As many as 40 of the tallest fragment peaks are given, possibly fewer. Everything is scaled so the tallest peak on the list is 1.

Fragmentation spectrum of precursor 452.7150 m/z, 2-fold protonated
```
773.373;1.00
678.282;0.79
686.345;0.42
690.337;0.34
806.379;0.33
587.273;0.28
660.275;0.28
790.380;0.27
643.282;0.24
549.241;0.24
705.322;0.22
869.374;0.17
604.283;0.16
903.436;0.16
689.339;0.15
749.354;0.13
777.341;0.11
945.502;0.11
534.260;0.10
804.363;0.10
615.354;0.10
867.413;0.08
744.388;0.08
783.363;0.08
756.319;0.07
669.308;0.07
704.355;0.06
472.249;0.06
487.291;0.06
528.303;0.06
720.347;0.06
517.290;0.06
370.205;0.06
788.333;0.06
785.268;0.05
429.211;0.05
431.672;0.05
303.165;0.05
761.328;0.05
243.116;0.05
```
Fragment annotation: y4 at 472.249, y5 at 587.273, y6-NH3 at 669.308, y6 at 686.345, y7 at 773.373
Sequences that fit: {"MSVDNPNK": "90%"}
Chemical formula: C36H61N11O14S
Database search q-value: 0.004
Protein: glutamate--tRNA ligase (PDIGIT_LOCUS3067, A0A9W4XIS9)
Residues: 330-337
Organism: Periconia digitata
Precursor neutral mass: 903.415 Da

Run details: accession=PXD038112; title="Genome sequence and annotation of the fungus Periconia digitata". The sample analysed here came from Periconia digitata. Recorded for this sample: strain: Y3 (CNCM I-4278); material: mycelium. Digestion enzyme: trypsin. Measurements were performed with timsTOF Pro as the instrument.